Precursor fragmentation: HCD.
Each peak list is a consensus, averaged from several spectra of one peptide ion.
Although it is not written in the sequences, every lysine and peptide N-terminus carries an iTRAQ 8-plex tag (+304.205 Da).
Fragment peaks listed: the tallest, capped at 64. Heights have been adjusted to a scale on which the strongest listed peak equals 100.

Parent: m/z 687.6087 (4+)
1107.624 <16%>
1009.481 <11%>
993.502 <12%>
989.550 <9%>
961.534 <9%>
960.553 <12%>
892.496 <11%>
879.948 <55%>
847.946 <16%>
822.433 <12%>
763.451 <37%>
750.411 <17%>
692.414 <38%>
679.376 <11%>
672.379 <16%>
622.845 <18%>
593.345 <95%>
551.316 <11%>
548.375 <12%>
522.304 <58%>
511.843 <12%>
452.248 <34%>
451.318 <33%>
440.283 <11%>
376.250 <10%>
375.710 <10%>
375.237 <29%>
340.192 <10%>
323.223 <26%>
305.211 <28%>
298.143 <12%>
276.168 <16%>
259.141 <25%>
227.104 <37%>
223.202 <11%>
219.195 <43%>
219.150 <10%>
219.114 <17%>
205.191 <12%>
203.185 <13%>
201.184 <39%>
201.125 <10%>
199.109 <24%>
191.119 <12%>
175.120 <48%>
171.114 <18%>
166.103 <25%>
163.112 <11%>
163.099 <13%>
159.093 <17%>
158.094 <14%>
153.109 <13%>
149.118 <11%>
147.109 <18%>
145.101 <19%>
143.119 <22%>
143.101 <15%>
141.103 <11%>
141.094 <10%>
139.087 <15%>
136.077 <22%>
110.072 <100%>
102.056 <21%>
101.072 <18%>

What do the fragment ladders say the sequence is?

The precursor is at m/z 687.6087, its charge is 4+, and its neutral mass is 2746.406 Da.

y series, C-terminal residue first, counted from water plus a proton (19.018):
y1 175.120: +156.102 = R
y2 276.168: +101.048 = T
y3 375.237: +99.069 = V
y4 522.304: +147.067 = F
y5 593.345: +71.041 = A
y6 692.414: +99.069 = V
y7 763.451: +71.037 = A
y8 892.496: +129.045 = E
y9 989.550: +97.054 = P
Intact peptide (MH+) less the final y ion: 1757.86 = a gap of unknown composition

We read the b series from the N-terminus, starting from a proton (1.007):
b1 452.248: +451.241 = M(+15.99) with the terminal +304.21
b2 551.316: +99.068 = V
b3 679.376: +128.060 = Q
b4 750.411: +71.035 = A
b6 960.553: +210.142 = a gap, perhaps L/I + P
b7 1107.624: +147.071 = F

From b 1107.624, y 989.550 and the neutral mass: 651.25 = a gap of unknown composition

What the steps support is M(+15.99)VQA{210.142}F{651.25}PEAVAFVTR; they leave the rest open.

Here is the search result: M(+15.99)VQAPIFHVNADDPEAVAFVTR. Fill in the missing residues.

- PI: calculated 210.137, observed 210.142
- HVNADD: calculated 651.261, observed 651.25
Peptide mass: 2746.406 Da (calculated).

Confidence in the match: 0.99
Fragment assignments:
immonium Q 101.072
immonium E 102.056
immonium H 110.072
int(AV-CO) 143.119
y1-NH3 158.094
int(AV) 171.114
y1 175.120
int(AF-CO) 191.119
int(PE-CO) 199.109
int(VT) 201.125
int(AF) 219.114
int(PE) 227.104
y2-NH3 259.141
y2 276.168
int(PEA) 298.143
cleaved tag 305.211
y3 375.237
b1 452.248
y4 522.304
b2 551.316
y5 593.345
b8 2+ 622.845
b9 2+ 672.379
b3 679.376
y6 692.414
b4 750.411
y7 763.451
b12 2+ 822.433
b13 2+ 879.948
y8 892.496
b6 960.553
y9 989.550
b7 1107.624